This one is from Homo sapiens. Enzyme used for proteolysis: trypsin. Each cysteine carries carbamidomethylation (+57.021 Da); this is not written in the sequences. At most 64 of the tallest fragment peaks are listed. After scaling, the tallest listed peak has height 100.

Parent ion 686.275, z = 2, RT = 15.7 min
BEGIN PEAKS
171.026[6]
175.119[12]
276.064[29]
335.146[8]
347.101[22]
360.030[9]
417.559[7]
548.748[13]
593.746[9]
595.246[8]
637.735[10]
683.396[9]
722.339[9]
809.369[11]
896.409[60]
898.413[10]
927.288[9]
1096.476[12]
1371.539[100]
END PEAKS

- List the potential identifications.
  CDAESSKCVCR (confidence 0.99)

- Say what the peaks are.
  175.119	y1
335.146	y2
722.339	y5
809.369	y6
896.409	y7
1096.476	y9
548.748	y9++
276.064	b2
347.101	b3
1371.539	prec

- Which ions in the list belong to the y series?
  y1, y2, y5, y6, y7 and y9.

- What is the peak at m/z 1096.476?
  m/z 1096.476 corresponds to y9, i.e. the last 9 residues (AESSKCVCR), charge 1+.

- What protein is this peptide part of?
  Complement component C7 (C7, P10643), residues 782 to 792.